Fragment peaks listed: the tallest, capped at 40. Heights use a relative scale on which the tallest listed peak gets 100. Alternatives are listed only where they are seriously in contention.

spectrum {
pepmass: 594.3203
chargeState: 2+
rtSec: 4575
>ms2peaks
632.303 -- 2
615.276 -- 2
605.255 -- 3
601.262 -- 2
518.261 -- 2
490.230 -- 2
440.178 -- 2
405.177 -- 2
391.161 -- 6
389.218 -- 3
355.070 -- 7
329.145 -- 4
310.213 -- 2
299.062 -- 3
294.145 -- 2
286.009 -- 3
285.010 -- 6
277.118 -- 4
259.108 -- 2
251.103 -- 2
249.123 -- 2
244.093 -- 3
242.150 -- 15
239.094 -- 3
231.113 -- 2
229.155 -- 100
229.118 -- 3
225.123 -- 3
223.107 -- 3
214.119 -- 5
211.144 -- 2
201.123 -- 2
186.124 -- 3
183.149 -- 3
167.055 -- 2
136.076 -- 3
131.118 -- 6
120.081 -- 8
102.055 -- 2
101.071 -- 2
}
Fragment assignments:
| m/z | ion |
|---|---|
| 229.155 | y2+ +PL |
| 242.150 | b2+ +LQ |
| 389.218 | b3+ +F |
| 518.261 | b4+ +E |
| 632.303 | b5+ +N |
| 211.144 | y2-H2O+ |
| 225.123 | b2-NH3+ |
| 615.276 | b5-NH3+ |
| 186.124 | internal NV-CO |
| 201.123 | internal DL-CO |
| 214.119 | internal NV |
| 229.118 | internal DL |
| 244.093 | internal EN |
| 249.123 | internal FE-CO |
| 259.108 | internal FE-H2O |
| 277.118 | internal FE |
| 329.145 | internal NVD |
| 391.161 | internal FEN |
| 405.177 | internal QFE |
| 490.230 | internal FENV |
| 101.071 | immonium Q |
| 102.055 | immonium E |
| 120.081 | immonium F |
Likeliest peptide: LQFENVDLPL - 0.99
Modifications: none
Chemical formula: C55H86N12O17
Share of listed intensity explained: 77%
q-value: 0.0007
Neutral mass: 1186.626 Da
Specificity: one end was not made by the enzyme
Order not fixed by the main ion series: L1-Q2, V6-L8, P9-L10

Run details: The sample originates from Synechococcus elongatus PCC 7942 = FACHB-805. Isolated thylakoid membranes digested in-solution with trypsin (Rapigest, ammonium bicarbonate), C18 StageTip desalting; nanoLC-MS/MS on a Q Exactive in data-dependent top-10 mode; label-free quantification in Progenesis QI. Sample conditions: strain: PCC 7942; material: isolated thylakoid membranes; genotype: wild type; medium: BG11; treatment: growth light (40 µmol photons m-2 s-1); time: 14 days. For digestion, trypsin was used. For these measurements the instrument was Q Exactive.